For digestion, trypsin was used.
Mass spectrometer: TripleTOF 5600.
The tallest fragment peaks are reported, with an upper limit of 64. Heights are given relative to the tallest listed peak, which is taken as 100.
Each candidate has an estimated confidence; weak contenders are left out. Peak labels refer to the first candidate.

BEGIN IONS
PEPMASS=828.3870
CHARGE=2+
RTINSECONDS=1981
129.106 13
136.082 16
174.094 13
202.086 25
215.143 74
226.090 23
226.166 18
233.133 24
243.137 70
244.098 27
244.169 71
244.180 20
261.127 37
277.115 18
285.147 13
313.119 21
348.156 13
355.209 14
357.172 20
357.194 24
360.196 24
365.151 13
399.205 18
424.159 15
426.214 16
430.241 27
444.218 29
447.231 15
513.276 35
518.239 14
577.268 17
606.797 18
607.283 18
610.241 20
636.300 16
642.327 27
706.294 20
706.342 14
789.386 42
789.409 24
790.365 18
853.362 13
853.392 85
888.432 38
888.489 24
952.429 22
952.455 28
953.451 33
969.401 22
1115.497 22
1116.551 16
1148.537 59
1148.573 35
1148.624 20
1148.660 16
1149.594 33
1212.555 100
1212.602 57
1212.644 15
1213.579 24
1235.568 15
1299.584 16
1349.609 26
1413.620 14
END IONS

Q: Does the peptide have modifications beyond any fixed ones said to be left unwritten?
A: Yes. What should be reported: oxidation on M10.

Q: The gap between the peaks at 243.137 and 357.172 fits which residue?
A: Taking the difference yields 114.035, in agreement with asparagine (N), residue mass 114.043.

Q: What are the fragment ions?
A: 215.143 a2; 243.137 b2; 244.169 y2; 348.156 int(SPY); 355.209 y3-H2O; 357.172 b3; 360.196 int(PYV); 424.159 int(FEM(ox)); 426.214 b4-H2O; 430.241 y4; 444.218 b4; 447.231 int(SPYV); 577.268 y5; 606.797 y10²⁺; 636.300 int(PYVFE); 706.294 y6; 789.386 y7-CH4SO; 853.362 y7; 952.455 y8; 953.451 y8 iso1; 1115.497 y9; 1148.573 y10-CH4SO; 1149.594 y10-CH4SO iso1; 1212.555 y10; 1299.584 y11; 1413.620 y12

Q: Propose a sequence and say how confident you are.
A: IENSPYVFEM(ox)GEPK [almost certain, 99%]

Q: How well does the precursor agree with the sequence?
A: The m/z calculates to 828.3847, so the error is +2.8 ppm.

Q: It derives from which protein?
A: Transmembrane 9 superfamily member (Zm00014a_011452, A0A8J8Y610, Zea mays), residues 87 to 100; the same sequence is also encoded elsewhere (other genes: 4).